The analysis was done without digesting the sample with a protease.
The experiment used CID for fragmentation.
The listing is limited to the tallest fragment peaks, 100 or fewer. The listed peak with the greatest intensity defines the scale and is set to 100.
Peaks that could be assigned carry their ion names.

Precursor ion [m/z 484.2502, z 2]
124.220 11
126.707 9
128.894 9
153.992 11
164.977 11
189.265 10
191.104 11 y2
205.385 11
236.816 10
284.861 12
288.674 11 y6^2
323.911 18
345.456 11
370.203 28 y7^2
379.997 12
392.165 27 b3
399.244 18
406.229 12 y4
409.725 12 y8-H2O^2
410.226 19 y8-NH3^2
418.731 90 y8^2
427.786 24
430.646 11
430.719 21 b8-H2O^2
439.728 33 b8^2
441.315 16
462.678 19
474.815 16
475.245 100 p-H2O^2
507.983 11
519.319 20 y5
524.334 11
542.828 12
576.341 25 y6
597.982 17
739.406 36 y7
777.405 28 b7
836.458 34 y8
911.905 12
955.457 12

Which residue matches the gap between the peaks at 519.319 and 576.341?
The gap is 57.022, which matches glycine (G), residue mass 57.021.

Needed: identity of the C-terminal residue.
Alanine, i.e. A.

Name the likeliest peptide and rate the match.
MPYGLSKTA, high

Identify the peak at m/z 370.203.
Ion y7^2 is the peak at m/z 370.203: the last 7 residues (YGLSKTA), charge 2+.

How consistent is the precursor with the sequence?
By calculation the m/z is 484.2495, which means an error of +1.4 ppm.

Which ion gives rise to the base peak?
The signal at m/z 475.245 corresponds to p-H2O^2, namely the whole peptide after loss of water.